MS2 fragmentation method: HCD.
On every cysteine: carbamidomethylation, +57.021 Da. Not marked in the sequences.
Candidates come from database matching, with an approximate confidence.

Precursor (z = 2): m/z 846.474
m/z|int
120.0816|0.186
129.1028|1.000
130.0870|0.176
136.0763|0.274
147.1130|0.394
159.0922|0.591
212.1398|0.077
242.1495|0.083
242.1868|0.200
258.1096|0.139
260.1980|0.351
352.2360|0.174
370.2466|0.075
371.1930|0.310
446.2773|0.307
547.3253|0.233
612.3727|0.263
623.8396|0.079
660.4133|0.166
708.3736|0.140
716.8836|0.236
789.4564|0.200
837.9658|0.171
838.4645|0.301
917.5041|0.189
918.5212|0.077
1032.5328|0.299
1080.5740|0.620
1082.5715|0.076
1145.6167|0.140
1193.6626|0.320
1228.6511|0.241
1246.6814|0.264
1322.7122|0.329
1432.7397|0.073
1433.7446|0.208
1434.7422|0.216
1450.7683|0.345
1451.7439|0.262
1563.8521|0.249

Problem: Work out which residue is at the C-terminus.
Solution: It is lysine (K).

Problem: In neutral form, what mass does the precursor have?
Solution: The calculation (m/z − 1.00728) × 2 returns 1690.933 Da.

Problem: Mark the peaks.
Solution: 147.1130 is y1+ | 260.1980 is y2+ | 446.2773 is y3+ | 547.3253 is y4+ | 660.4133 is y5+ | 789.4564 is y6+ | 917.5041 is y7+ | 1080.5740 is y8+ | 1193.6626 is y9+ | 1322.7122 is y10+ | 1450.7683 is y11+ | 1563.8521 is y12+ | 242.1868 is b2+ | 370.2466 is b3+ | 612.3727 is b5+ | 1032.5328 is b8+ | 1145.6167 is b9+ | 1246.6814 is b10+ | 623.8396 is b10++ | 1432.7397 is b11+ | 716.8836 is b11++ | 129.1028 is y1-H2O+ | 130.0870 is y1-NH3+ | 1433.7446 is y11-NH3+ | 352.2360 is b3-H2O+ | 1228.6511 is b10-H2O+ | 708.3736 is b11-NH3++ | 837.9658 is precursor-NH3++ | 242.1495 is internal LQ | 258.1096 is internal QE | 371.1930 is internal LQE | 136.0763 is immonium Y | 159.0922 is immonium W | 838.4645 is precursor-NH3++ isotope | 1434.7422 is y11-NH3+ isotope

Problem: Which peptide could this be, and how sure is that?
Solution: KLQEIYQELTWLK
Posterior probability: 0.99

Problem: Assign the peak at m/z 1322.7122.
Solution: The ion observed at m/z 1322.7122 is y10+. It represents the last 10 residues (EIYQELTWLK), charge 1+.

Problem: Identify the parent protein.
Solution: CD209 antigen (CD209, Q9NNX6), residues 142 to 154.

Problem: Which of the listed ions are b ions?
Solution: b2, b3, b5, b8, b9, b10 and b11.

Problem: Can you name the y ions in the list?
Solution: y1, y2, y3, y4, y5, y6, y7, y8, y9, y10, y11 and y12.